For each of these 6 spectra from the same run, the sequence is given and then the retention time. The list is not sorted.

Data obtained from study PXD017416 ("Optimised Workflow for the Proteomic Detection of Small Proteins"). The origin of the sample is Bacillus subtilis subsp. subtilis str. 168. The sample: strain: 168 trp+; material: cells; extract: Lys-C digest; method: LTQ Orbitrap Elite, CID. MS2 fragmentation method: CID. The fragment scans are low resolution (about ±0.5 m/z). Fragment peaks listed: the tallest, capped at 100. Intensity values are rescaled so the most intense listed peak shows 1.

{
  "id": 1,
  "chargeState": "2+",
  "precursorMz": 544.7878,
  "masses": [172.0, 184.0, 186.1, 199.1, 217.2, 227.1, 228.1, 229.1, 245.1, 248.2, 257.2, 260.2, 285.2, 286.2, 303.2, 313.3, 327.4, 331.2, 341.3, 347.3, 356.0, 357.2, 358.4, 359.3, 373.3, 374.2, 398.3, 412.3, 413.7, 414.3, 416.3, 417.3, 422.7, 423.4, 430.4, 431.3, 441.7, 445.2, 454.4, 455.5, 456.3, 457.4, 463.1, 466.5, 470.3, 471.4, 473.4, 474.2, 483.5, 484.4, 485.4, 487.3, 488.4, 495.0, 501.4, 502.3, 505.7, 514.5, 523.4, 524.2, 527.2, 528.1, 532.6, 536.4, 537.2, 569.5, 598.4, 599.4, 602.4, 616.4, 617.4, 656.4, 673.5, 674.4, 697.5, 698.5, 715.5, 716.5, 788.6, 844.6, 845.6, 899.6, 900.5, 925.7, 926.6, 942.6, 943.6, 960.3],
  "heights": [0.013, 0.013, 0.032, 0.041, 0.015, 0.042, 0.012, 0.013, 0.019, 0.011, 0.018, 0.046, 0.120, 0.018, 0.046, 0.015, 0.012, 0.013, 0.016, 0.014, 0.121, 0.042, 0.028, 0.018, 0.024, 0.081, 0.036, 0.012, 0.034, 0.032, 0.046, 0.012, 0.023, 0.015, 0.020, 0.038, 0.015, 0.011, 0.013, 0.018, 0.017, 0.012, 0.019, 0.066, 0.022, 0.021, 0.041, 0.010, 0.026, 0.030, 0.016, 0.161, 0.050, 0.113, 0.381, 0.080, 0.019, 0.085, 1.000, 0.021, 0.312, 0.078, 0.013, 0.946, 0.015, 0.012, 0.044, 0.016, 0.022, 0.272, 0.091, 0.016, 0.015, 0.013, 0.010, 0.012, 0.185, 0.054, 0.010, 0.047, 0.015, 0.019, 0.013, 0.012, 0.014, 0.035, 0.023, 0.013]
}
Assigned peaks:
* 303.2 = y(2)+ +RK
* 416.3 = y(3)+ +L
* 487.3 = y(4)+ +A
* 616.4 = y(5)+ +E
* 715.5 = y(6)+ +V
* 358.4 = y(6)++
* 844.6 = y(7)+ +E
* 422.7 = y(7)++
* 495.0 = y(9)++ +GS
* 374.2 = b(4)+
* 473.4 = b(5)+ +V
* 602.4 = b(6)+ +E
* 942.6 = b(9)+ +ALR
* 285.2 = y(2)-H2O+
* 398.3 = y(3)-H2O+
* 470.3 = y(4)-NH3+
* 598.4 = y(5)-H2O+
* 227.1 = b(3)-H2O+
* 356.0 = b(4)-H2O+
* 417.3 = y(3)+ 13C
* 474.2 = b(5)+ 13C
* 488.4 = y(4)+ 13C
* 599.4 = y(5)-H2O+ 13C
* 617.4 = y(5)+ 13C
* 716.5 = y(6)+ 13C
* 845.6 = y(7)+ 13C
* 943.6 = b(9)+ 13C
Suggested sequence: [Carbamyl]-GGSEVEALRK (90%)
Retention time: 34.4 min

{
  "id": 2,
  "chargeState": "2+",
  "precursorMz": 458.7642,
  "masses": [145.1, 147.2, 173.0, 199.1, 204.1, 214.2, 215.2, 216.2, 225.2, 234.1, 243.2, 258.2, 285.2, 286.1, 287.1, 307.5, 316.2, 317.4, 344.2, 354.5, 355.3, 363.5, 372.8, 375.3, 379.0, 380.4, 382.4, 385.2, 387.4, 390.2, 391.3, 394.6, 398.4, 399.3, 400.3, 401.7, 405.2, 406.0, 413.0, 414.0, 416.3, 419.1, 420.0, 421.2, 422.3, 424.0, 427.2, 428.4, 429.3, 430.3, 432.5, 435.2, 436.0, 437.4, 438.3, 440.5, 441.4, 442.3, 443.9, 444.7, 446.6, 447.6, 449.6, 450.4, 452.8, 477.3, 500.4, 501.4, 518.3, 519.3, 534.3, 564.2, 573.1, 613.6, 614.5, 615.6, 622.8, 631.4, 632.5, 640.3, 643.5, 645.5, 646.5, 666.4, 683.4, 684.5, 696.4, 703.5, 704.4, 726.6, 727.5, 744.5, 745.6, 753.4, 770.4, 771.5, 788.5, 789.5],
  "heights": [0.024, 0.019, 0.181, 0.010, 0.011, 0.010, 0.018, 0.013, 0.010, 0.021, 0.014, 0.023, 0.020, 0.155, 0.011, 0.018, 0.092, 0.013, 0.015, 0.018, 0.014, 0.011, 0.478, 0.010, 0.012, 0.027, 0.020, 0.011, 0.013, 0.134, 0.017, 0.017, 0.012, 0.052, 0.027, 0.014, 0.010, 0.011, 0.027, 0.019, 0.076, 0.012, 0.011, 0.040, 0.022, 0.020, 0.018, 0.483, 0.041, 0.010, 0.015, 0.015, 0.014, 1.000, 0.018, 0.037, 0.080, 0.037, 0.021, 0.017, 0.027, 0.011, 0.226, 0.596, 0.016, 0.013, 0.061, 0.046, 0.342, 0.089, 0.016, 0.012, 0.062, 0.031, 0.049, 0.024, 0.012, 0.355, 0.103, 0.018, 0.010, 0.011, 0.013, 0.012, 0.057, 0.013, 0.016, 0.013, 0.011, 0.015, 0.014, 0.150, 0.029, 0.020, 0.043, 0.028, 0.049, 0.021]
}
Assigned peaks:
* 234.1 = y(2)+ +SK
* 390.2 = y(3)+ +R
* 518.3 = y(4)+ +Q
* 631.4 = y(5)+ +L
* 316.2 = y(5)++
* 744.5 = y(6)+ +I
* 372.8 = y(6)++
* 173.0 = b(1)+ +[Carbamyl]-E
* 286.1 = b(2)+ +I
* 399.3 = b(3)+ +L
* 683.4 = b(5)+ +QR
* 770.4 = b(6)+ +S
* 500.4 = y(4)-H2O+
* 145.1 = a(1)+
* 258.2 = a(2)+
* 449.6 = prec-H2O++
* 391.3 = y(3)+ 13C
* 519.3 = y(4)+ 13C
* 632.5 = y(5)+ 13C
* 684.5 = b(5)+ 13C
* 745.6 = y(6)+ 13C
* 771.5 = b(6)+ 13C
Suggested sequence: [Carbamyl]-EILQRSK (90%)
Retention time: 30.6 min

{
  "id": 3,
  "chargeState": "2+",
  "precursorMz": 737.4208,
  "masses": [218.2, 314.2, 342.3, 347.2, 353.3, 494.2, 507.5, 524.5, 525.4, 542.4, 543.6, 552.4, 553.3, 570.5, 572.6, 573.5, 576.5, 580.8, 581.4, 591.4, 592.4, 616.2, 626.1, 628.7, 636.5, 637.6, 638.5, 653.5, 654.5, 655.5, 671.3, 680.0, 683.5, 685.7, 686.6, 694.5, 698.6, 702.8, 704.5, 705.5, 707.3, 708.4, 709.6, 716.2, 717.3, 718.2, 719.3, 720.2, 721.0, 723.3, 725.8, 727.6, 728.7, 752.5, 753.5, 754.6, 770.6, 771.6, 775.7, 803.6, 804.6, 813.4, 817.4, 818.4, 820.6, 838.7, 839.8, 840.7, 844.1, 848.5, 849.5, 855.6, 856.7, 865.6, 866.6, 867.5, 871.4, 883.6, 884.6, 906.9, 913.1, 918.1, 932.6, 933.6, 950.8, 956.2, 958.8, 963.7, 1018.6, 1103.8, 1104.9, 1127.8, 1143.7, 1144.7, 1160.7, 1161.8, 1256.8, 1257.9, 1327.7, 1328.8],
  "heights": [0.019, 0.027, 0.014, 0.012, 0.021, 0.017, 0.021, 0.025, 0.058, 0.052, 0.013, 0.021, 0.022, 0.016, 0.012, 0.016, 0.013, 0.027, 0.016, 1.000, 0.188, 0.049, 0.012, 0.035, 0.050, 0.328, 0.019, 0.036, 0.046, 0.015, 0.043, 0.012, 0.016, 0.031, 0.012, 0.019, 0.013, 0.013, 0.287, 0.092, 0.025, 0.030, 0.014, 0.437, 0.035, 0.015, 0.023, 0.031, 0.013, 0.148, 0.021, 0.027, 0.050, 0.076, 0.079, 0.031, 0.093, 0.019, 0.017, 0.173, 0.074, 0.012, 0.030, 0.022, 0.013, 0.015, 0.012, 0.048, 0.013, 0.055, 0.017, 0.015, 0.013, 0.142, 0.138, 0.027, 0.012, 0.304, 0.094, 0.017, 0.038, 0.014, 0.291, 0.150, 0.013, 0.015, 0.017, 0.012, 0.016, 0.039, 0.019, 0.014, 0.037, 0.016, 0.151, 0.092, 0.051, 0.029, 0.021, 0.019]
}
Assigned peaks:
* 591.4 = y(5)+
* 704.5 = y(6)+ +L
* 803.6 = y(7)+ +V
* 932.6 = y(8)+ +E
* 1103.8 = y(9)+ +K[Carbamyl]
* 552.4 = y(9)++
* 1160.7 = y(10)+ +G
* 580.8 = y(10)++
* 637.6 = y(11)++ +I
* 314.2 = b(3)+ +SLI
* 542.4 = b(5)+ +GK[Carbamyl]
* 671.3 = b(6)+ +E
* 770.6 = b(7)+ +V
* 883.6 = b(8)+ +L
* 1327.7 = b(12)+
* 1143.7 = y(10)-NH3+
* 524.5 = b(5)-H2O+
* 525.4 = b(5)-NH3+
* 653.5 = b(6)-H2O+
* 654.5 = b(6)-NH3+
* 752.5 = b(7)-H2O+
* 753.5 = b(7)-NH3+
* 865.6 = b(8)-H2O+
* 592.4 = y(5)+ 13C
* 655.5 = b(6)-NH3+ 13C
* 705.5 = y(6)+ 13C
* 754.6 = b(7)-NH3+ 13C
* 771.6 = b(7)+ 13C
* 804.6 = y(7)+ 13C
* 884.6 = b(8)+ 13C
* 933.6 = y(8)+ 13C
* 1104.9 = y(9)+ 13C
* 1144.7 = y(10)-NH3+ 13C
* 1161.8 = y(10)+ 13C
* 1328.8 = b(12)+ 13C
Suggested sequence: SLIGK[Carbamyl]EVLPFEAK (90%)
Retention time: 108.3 min

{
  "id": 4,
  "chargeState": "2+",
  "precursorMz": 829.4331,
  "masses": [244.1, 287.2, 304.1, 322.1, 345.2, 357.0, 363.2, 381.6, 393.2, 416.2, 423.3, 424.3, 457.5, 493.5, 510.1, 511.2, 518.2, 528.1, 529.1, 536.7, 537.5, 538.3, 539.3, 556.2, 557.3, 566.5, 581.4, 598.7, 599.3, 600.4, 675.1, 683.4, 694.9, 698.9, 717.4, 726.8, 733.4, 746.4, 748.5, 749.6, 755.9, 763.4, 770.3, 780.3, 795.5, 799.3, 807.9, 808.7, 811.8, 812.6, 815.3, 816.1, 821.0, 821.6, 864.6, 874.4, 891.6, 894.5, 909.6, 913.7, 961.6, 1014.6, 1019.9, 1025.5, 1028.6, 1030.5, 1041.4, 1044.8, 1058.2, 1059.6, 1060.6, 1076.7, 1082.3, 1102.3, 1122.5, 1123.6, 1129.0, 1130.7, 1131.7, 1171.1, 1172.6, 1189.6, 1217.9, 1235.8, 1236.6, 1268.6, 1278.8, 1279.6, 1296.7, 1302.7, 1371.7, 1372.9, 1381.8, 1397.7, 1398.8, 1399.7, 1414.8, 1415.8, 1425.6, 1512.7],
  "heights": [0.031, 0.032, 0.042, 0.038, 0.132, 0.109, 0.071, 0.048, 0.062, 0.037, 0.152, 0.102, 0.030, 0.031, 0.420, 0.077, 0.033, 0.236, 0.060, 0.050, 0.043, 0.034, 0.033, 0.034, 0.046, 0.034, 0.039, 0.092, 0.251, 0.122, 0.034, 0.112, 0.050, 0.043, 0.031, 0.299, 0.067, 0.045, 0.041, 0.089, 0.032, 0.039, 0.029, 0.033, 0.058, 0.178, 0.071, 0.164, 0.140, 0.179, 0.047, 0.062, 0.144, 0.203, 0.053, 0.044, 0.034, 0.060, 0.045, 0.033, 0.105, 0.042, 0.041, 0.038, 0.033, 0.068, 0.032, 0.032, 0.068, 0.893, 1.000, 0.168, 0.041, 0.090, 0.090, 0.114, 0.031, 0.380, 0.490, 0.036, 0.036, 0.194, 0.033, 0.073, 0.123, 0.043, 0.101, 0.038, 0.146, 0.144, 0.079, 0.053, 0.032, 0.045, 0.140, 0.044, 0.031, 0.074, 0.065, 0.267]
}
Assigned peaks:
* 423.3 = y(3)+ +YIK
* 749.6 = y(6)+ +NVI
* 1059.6 = y(9)+ +PVN
* 1130.7 = y(10)+ +A
* 726.8 = y(13)++ +SSF
* 528.1 = b(4)+
* 599.3 = b(5)+ +A
* 795.5 = b(7)+ +PV
* 909.6 = b(8)+ +N
* 1122.5 = b(10)+ +NV
* 1235.8 = b(11)+ +I
* 1398.8 = b(12)+ +Y
* 363.2 = b(3)-H2O+
* 510.1 = b(4)-H2O+
* 581.4 = b(5)-H2O+
* 891.6 = b(8)-H2O+
* 1381.8 = b(12)-NH3+
* 511.2 = b(4)-H2O+ 13C
* 529.1 = b(4)+ 13C
* 600.4 = b(5)+ 13C
* 1399.7 = b(12)+ 13C
Suggested sequence: [Carbamyl]-YSSFAPVNNVIYIK (90%)
Retention time: 128.2 min

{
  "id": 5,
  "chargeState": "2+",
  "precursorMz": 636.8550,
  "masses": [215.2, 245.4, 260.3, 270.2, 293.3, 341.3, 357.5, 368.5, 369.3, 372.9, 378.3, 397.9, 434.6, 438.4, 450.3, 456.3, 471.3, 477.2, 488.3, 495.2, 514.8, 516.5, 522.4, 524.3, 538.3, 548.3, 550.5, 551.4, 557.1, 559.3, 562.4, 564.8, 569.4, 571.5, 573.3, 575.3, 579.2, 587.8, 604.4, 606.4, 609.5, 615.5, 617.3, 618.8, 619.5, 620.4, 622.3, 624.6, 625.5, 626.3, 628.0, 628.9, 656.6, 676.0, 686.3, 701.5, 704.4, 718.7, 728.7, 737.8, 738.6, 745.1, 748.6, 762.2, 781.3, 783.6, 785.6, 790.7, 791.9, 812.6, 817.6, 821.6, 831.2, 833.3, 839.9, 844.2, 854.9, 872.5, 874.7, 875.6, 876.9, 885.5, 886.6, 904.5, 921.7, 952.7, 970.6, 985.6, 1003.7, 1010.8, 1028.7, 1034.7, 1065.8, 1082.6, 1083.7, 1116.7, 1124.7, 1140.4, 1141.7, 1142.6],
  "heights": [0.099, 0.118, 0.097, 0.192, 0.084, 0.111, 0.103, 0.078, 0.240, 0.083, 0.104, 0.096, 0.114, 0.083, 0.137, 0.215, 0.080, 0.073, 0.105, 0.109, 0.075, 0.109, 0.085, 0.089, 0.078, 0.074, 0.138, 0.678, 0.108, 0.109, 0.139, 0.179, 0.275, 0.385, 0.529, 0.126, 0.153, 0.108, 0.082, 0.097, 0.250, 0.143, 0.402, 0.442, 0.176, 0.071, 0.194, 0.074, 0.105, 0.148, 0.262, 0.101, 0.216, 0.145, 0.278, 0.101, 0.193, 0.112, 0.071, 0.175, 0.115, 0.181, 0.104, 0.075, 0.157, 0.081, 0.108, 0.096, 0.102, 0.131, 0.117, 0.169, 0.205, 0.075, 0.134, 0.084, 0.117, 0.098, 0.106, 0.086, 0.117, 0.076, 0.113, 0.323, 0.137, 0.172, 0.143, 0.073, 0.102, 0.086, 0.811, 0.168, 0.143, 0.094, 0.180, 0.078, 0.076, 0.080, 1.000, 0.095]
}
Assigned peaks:
* 245.4 = y(2)+ +IL
* 488.3 = y(4)+ +NE
* 617.3 = y(5)+ +E
* 704.4 = y(6)+ +S
* 904.5 = y(8)+ +SL
* 1003.7 = y(9)+ +V
* 1116.7 = y(10)+ +L
* 270.2 = b(2)+ +[Carbamyl]-IL
* 369.3 = b(3)+ +V
* 456.3 = b(4)+ +S
* 569.4 = b(5)+ +L
* 785.6 = b(7)+ +SE
* 1028.7 = b(9)+ +NE
* 1141.7 = b(10)+ +I
* 471.3 = y(4)-NH3+
* 686.3 = y(6)-H2O+
* 985.6 = y(9)-H2O+
* 551.4 = b(5)-H2O+
* 1124.7 = b(10)-NH3+
* 341.3 = a(3)+
* 628.0 = prec-H2O++
* 1142.6 = b(10)+ 13C
Suggested sequence: [Carbamyl]-ILVSLSENEIL (90%)
Retention time: 162.0 min

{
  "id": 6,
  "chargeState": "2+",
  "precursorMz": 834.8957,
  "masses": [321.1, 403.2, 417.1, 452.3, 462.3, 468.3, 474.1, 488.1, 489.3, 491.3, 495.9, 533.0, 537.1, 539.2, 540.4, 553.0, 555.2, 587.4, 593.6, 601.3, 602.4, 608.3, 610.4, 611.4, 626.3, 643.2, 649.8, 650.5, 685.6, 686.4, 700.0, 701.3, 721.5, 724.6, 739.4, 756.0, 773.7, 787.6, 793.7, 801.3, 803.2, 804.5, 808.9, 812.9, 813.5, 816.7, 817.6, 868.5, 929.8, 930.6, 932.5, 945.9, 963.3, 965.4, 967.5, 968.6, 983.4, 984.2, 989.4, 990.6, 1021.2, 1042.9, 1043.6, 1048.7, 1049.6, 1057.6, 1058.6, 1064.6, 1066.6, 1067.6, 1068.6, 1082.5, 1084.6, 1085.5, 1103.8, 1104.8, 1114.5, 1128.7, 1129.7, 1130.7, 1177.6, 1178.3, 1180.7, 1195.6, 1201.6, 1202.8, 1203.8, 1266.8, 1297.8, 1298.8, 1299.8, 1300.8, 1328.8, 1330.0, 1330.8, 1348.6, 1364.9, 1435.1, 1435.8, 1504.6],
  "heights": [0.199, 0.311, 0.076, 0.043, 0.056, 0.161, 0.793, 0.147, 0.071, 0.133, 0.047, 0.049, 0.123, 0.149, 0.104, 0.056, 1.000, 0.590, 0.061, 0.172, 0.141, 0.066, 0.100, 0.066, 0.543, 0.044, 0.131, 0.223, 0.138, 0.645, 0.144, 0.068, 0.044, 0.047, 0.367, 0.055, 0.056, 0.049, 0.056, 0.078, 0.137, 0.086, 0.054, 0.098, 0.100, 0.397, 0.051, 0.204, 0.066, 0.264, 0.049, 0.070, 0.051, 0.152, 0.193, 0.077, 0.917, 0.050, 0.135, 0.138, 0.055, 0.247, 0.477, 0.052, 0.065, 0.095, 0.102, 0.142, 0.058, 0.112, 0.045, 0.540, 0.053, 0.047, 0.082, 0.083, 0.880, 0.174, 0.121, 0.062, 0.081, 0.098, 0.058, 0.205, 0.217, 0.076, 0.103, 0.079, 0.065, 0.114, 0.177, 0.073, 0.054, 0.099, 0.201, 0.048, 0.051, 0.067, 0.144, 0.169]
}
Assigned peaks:
* 321.1 = y(3)+ +SSK
* 468.3 = y(4)+ +M[Oxidation]
* 555.2 = y(5)+ +S
* 626.3 = y(6)+ +A
* 739.4 = y(7)+ +L
* 868.5 = y(8)+ +E
* 983.4 = y(9)+ +D
* 1082.5 = y(10)+ +V
* 1195.6 = y(11)+ +L
* 756.0 = y(14)++ +MLA
* 403.2 = b(3)+ +[Carbamyl]-DML
* 474.1 = b(4)+ +A
* 587.4 = b(5)+ +L
* 686.4 = b(6)+ +V
* 801.3 = b(7)+ +D
* 930.6 = b(8)+ +E
* 1043.6 = b(9)+ +L
* 1114.5 = b(10)+ +A
* 1201.6 = b(11)+ +S
* 1348.6 = b(12)+ +M[Oxidation]
* 1435.8 = b(13)+ +S
* 608.3 = y(6)-H2O+
* 721.5 = y(7)-H2O+
* 965.4 = y(9)-H2O+
* 1177.6 = y(11)-H2O+
Suggested sequence: [Carbamyl]-DMLALVDELASM[Oxidation]SSK (90%)
Retention time: 153.9 min